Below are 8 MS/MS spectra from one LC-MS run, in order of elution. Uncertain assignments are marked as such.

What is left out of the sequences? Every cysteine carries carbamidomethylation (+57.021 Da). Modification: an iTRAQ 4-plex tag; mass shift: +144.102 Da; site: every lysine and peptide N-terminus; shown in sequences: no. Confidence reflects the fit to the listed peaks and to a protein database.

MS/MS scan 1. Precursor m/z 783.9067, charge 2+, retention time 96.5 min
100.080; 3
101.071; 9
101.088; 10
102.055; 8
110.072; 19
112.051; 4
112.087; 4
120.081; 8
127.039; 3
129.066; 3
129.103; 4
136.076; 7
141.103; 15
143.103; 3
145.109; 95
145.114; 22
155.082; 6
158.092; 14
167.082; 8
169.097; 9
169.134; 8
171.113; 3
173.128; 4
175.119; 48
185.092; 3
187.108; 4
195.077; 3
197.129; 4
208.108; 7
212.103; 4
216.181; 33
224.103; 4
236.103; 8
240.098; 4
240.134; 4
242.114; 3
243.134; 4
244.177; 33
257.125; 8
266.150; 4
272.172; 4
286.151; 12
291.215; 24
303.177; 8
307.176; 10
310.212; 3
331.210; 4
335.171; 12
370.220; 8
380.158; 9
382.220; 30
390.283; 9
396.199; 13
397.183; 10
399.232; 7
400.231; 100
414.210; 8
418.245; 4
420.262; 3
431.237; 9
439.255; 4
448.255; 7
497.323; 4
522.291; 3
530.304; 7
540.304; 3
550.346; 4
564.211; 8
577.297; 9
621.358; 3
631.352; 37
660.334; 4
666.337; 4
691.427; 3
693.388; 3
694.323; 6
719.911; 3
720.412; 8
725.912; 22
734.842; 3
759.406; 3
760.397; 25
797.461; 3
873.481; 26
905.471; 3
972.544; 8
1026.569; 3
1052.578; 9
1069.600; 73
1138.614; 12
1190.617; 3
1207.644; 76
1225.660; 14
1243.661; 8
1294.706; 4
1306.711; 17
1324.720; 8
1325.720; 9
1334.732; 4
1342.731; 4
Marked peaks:
  175.119 y1
  303.177 y2
  431.237 y3
  530.304 y4
  631.352 y5
  760.397 y6
  873.481 y7
  972.544 y8
  1069.600 y9
  244.177 b1
  331.210 b2
  694.323 b5
  158.092 y1-NH3
  286.151 y2-NH3
  414.210 y3-NH3
  1052.578 y9-NH3
  1138.614 y10-H3PO4
  1225.660 y11-H3PO4
  400.231 b3-H3PO4
  1294.706 b11-H3PO4
  216.181 a1
  666.337 a5
  169.134 internal PV-CO
  197.129 internal PV
  243.134 internal LE
  257.125 internal QQ
  310.212 internal PVL
  439.255 internal PVLE
  540.304 internal PVLET
  101.071 immonium Q
  102.055 immonium E
  112.087 immonium R-NH3
  145.109 whole tag
Possible peptides: {"VSS[Phospho]PVLETVQQR": "99%"}
Intensity explained: 54%
Precursor neutral mass: 1565.799 Da

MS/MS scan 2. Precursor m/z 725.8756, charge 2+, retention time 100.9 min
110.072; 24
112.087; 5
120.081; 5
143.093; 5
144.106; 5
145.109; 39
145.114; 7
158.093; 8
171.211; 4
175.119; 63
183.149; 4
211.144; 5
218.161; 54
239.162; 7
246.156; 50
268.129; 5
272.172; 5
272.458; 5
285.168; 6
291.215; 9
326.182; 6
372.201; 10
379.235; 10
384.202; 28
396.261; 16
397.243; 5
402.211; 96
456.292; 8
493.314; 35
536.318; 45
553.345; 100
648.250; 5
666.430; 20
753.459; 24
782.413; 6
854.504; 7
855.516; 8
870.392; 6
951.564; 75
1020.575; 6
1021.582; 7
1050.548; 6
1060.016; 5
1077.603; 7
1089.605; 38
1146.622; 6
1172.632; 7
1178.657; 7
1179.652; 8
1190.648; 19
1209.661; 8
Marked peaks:
  175.119 y1
  456.292 y4
  553.345 y5
  666.430 y6
  753.459 y7
  854.504 y8
  951.564 y9
  246.156 b1
  158.093 y1-NH3
  536.318 y5-NH3
  1020.575 y10-H3PO4
  402.211 b3-H3PO4
  1178.657 b11-H3PO4
  218.161 a1
  183.149 internal LP-CO
  211.144 internal LP
  379.235 internal PPLA
  112.087 immonium R-NH3
  145.109 whole tag
  1021.582 y10-H3PO4 M+1
  1179.652 b11-H3PO4 M+1
Possible peptides: {"TSS[Phospho]PTSLPPLAR": "95%"}
Intensity explained: 68%
Precursor neutral mass: 1449.737 Da

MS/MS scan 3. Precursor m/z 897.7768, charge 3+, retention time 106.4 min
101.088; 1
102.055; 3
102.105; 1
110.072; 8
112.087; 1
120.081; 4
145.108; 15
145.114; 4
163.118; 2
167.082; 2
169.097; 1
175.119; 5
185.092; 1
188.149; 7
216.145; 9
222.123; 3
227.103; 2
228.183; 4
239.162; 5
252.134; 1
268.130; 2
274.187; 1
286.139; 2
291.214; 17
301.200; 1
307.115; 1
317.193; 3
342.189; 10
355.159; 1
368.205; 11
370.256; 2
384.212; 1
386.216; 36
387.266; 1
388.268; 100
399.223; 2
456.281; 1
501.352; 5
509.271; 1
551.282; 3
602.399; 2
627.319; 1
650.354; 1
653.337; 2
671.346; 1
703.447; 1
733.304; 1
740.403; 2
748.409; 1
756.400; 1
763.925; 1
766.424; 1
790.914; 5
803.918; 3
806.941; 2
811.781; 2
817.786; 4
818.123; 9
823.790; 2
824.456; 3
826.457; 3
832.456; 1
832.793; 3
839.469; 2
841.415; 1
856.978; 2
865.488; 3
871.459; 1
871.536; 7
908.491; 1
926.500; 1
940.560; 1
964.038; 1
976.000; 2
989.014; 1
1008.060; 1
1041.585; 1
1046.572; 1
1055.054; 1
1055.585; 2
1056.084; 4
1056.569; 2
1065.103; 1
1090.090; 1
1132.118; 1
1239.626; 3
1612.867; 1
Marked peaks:
  291.214 y1
  388.268 y2
  501.352 y3
  602.399 y4
  703.447 y5
  871.536 y7
  216.145 b1
  317.193 b2
  274.187 y1-NH3
  370.256 y2-H2O
  940.560 y8-H3PO4
  1612.867 y15-H3PO4
  806.941 y15-H3PO4++
  1055.585 y20-H3PO4++
  386.216 b3-H3PO4
  671.346 b6-H3PO4
  188.149 a1
  167.082 internal PS-H2O
  169.097 internal PA
  185.092 internal PS
  268.130 internal PST-H2O
  286.139 internal PST
  399.223 internal PSTL
  112.087 immonium R-NH3
  145.108 whole tag
  1056.084 y20-H3PO4++ M+1
Possible peptides: {"ATS[Phospho]PSTLVSTGPSSRS[Phospho]PATTLPK": "65%", "ATS[Phospho]PSTLVS[Phospho]TGPSSRSPATTLPK": "10%", "ATS[Phospho]PSTLVSTGPSS[Phospho]RSPATTLPK": "5%", "ATS[Phospho]PSTLVSTGPS[Phospho]SRSPATTLPK": "5%"}
Precursor neutral mass: 2690.309 Da

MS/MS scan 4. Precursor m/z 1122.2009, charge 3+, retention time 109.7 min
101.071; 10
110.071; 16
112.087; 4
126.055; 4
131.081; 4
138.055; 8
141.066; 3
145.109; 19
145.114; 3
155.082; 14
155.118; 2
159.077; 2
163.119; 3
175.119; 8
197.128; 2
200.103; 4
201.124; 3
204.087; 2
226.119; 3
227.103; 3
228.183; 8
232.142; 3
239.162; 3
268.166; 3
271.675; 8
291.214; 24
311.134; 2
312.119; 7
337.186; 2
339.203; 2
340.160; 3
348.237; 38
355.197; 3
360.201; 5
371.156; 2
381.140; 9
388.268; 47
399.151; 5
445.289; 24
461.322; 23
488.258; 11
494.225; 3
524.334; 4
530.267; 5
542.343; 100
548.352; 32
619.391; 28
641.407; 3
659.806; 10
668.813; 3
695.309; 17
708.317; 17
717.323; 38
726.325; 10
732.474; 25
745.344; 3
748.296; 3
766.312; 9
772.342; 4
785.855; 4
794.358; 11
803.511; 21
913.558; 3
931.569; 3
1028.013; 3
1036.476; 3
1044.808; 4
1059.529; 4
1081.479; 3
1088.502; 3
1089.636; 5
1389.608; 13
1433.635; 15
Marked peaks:
  291.214 y1
  348.237 y2
  461.322 y3
  548.352 y4
  619.391 y5
  732.474 y6
  803.511 y7
  931.569 y8
  1089.636 y10
  232.142 b1
  360.201 b2
  488.258 b3
  766.312 b13++
  913.558 y8-H2O
  1059.529 b9-H3PO4
  530.267 b9-H3PO4++
  659.806 b12-H3PO4++
  1433.635 b13-H3PO4
  717.323 b13-H3PO4++
  794.358 b15-H3PO4++
  131.081 internal SA-CO
  141.066 internal SA-H2O
  155.082 internal PG
  159.077 internal SA
  200.103 internal AQ
  201.124 internal LS
  268.166 internal PGL
  355.197 internal PGLS
  101.071 immonium Q
  112.087 immonium R-NH3
  145.109 whole tag
Possible peptides: {"SQQS[Phospho]SARTSGSDDPGLSSSTDSAQALASLGK": "30%", "SQQSSARTS[Phospho]GSDDPGLSSSTDSAQALASLGK": "25%", "SQQSS[Phospho]ARTSGSDDPGLSSSTDSAQALASLGK": "25%", "SQQSSART[Phospho]SGSDDPGLSSSTDSAQALASLGK": "15%"}
Precursor neutral mass: 3363.581 Da

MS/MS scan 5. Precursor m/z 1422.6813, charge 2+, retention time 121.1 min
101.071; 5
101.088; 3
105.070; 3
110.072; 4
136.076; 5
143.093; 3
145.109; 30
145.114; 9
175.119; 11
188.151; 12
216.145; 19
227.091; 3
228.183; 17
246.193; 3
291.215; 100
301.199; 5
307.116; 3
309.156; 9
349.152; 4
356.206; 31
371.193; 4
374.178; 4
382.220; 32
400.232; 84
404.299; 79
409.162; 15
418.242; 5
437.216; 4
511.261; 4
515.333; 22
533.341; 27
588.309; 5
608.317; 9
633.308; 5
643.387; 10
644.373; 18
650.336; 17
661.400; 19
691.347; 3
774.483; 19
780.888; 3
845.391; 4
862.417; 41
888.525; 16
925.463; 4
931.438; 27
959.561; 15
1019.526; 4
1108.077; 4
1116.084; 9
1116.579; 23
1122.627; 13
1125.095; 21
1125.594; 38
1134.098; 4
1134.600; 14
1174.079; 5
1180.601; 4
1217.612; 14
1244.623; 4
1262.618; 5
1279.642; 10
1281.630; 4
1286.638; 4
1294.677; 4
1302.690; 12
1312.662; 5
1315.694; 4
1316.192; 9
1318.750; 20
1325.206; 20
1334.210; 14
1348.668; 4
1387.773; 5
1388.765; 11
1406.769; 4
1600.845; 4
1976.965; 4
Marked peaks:
  291.215 y1
  404.299 y2
  533.341 y3
  661.400 y4
  774.483 y5
  888.525 y6
  959.561 y7
  1122.627 y8
  1318.750 y10
  1174.079 y19++
  216.145 b1
  515.333 y3-H2O
  643.387 y4-H2O
  644.373 y4-NH3
  1387.773 y11-H3PO4
  1125.095 y19-H3PO4++
  400.232 b3-H3PO4
  188.151 a1
  309.156 internal PPN
  349.152 internal YAN
  371.193 internal LQE
  437.216 internal PPNQ
  650.336 internal PPNQGR
  101.071 immonium Q
  136.076 immonium Y
  145.109 whole tag
  1125.594 y19-H3PO4++ M+1
Possible peptides: {"ATT[Phospho]PPNQGRPDS[Phospho]PVYANLQELK": "95%"}
Intensity explained: 58%
Precursor neutral mass: 2843.348 Da

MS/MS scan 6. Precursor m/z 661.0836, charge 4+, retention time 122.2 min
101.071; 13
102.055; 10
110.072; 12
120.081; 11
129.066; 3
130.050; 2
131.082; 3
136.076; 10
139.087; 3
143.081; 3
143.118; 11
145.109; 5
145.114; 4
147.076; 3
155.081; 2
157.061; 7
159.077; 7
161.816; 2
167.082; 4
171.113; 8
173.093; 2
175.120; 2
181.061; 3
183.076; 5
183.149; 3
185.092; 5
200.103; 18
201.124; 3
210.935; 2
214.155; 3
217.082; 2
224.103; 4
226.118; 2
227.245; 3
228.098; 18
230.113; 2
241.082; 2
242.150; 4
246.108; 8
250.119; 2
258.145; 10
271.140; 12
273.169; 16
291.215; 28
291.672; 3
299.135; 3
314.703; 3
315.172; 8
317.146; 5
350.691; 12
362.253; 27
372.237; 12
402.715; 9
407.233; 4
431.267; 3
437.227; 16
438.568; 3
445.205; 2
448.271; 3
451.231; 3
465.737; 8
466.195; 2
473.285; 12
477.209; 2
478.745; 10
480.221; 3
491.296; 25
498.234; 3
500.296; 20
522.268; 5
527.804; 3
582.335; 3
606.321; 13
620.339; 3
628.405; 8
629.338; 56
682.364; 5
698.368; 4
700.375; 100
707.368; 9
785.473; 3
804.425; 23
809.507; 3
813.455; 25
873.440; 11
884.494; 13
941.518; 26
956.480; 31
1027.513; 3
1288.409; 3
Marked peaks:
  291.215 y1
  362.253 y2
  491.296 y3
  606.321 y4
  707.368 y5
  804.425 y6
  402.715 y6++
  273.169 b1
  372.237 b2
  500.296 b3
  629.338 b4
  700.375 b5
  813.455 b6
  884.494 b7
  941.518 b8
  473.285 y3-H2O
  873.440 y7-H3PO4
  437.227 y7-H3PO4++
  477.209 y7-H2O++
  682.364 b5-H2O
  129.066 internal AG
  131.082 internal SA-CO
  143.081 internal AA
  143.118 internal GI-CO
  155.081 internal AT-H2O
  159.077 internal SA
  171.113 internal GI
  173.093 internal AT
  200.103 internal AQ
  201.124 internal IS
  217.082 internal TD
  228.098 internal SSA-H2O
  230.113 internal SAA
  242.150 internal IAG
  246.108 internal SSA
  258.145 internal GIS
  271.140 internal AAQ
  317.146 internal SSAA
  101.071 immonium Q
  102.055 immonium E
  145.109 whole tag
Possible peptides: {"QVQEAIAGISSAAQATS[Phospho]PTDEAK": "95%"}
Intensity explained: 72%
Precursor neutral mass: 2640.305 Da

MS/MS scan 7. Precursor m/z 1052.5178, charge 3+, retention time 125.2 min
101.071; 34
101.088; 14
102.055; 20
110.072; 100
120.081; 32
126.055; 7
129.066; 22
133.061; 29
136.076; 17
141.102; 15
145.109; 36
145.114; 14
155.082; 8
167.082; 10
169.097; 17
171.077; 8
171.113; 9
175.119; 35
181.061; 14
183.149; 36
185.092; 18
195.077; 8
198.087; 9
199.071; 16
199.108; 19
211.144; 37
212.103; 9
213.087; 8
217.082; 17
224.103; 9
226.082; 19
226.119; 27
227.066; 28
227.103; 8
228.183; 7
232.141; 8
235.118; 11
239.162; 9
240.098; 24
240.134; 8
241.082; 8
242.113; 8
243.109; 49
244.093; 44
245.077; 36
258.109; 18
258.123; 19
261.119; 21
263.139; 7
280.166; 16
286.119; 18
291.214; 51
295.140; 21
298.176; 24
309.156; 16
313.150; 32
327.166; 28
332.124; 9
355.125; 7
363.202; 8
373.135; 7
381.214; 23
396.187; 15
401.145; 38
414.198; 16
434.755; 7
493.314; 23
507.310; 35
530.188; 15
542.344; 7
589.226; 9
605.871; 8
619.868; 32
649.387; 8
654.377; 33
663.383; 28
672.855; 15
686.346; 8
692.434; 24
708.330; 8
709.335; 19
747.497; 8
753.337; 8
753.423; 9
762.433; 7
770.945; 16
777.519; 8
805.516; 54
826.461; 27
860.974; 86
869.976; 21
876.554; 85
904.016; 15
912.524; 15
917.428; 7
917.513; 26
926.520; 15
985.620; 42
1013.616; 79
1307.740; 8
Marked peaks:
  133.061 y1
  261.119 y2
  692.434 b3
  805.516 b4
  876.554 b5
  1013.616 b6
  507.310 b6++
  619.868 b8++
  663.383 b9++
  762.433 b11++
  826.461 b12++
  869.976 b13++
  926.520 b14++
  243.109 y2-H2O
  244.093 y2-NH3
  373.135 y3-NH3
  1307.740 b9-H2O
  654.377 b9-H2O++
  753.423 b11-H2O++
  860.974 b13-H2O++
  917.513 b14-H2O++
  777.519 a4
  985.620 a6
  280.166 internal SLP-H2O
  295.140 internal PQS-H2O
  298.176 internal SLP
  309.156 internal PTQ-H2O
  313.150 internal PQS
  327.166 internal PTQ
  414.198 internal QSPT
  101.071 immonium Q
  102.055 immonium E
  110.072 immonium H
  120.081 immonium F
  145.109 whole tag
Possible peptides: {"KFQLAHPQSPTQSLPLS[Phospho]TSSFDEQN": "25%", "KFQLAHPQSPTQS[Phospho]LPLSTSSFDEQN": "20%", "KFQLAHPQSPTQSLPLSTS[Phospho]SFDEQN": "15%", "KFQLAHPQSPTQSLPLSTSS[Phospho]FDEQN": "15%", "other": "25%"}
Precursor neutral mass: 3154.532 Da

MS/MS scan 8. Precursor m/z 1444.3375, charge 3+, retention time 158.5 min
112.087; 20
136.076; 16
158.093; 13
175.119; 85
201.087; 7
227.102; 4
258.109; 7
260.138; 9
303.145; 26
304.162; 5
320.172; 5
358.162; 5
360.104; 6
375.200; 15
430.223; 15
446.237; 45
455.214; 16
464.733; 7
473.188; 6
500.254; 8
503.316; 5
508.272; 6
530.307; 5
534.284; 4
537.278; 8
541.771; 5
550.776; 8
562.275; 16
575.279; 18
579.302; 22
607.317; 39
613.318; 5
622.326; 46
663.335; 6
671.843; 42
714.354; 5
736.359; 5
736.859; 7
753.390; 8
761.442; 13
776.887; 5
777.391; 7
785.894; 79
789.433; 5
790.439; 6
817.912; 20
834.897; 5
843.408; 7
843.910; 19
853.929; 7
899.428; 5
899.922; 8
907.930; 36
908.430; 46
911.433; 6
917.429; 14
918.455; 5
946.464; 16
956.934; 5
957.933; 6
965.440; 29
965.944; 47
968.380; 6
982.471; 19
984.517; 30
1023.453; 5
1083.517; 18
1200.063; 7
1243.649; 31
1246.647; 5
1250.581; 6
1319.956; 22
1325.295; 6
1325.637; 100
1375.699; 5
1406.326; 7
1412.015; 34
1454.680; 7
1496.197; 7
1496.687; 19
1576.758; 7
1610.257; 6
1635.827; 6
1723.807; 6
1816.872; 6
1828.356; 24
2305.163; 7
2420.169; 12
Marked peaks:
  175.119 y1
  304.162 y2
  375.200 y3
  446.237 y4
  575.279 y5
  430.223 y7++
  260.138 b1
  579.302 b3
  789.433 b5
  508.272 b7++
  1243.649 b9
  622.326 b9++
  753.390 b11++
  817.912 b12++
  946.464 b15++
  158.093 y1-NH3
  714.354 y6-NH3
  464.733 y8-H3PO4++
  500.254 y9-H3PO4++
  550.776 y10-H3PO4++
  607.317 y11-H3PO4++
  671.843 y12-H3PO4++
  736.359 y13-H3PO4++
  785.894 y14-H3PO4++
  843.408 y15-H3PO4++
  907.930 y16-H3PO4++
  965.440 y17-H3PO4++
  1200.063 y22-H3PO4++
  562.275 b3-NH3
  613.318 b9-H2O++
  761.442 a5
  201.087 internal EA
  227.102 internal PE
  258.109 internal AEG
  320.172 internal YR
  358.162 internal ELD
  360.104 internal DDE
  455.214 internal PELD
  473.188 internal LDDE
  530.307 internal YRPI
  112.087 immonium R-NH3
  136.076 immonium Y
  736.859 y13-H3PO4++ M+1
  908.430 y16-H3PO4++ M+1
  965.944 y17-H3PO4++ M+1
Possible peptides: {"DYRPIPELDVYEAEGLALDDEDVEELTAS[Phospho]QREAAER": "95%"}
Intensity explained: 62%
Precursor neutral mass: 4329.991 Da

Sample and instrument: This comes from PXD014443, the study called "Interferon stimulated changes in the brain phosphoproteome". Sampled organism(s): Mus musculus. Recorded for this sample: material: primary astrocytes; extract: singly phosphorylated peptides; fraction: 2. The enzyme used for digestion was trypsin. Which instrument? Q Exactive.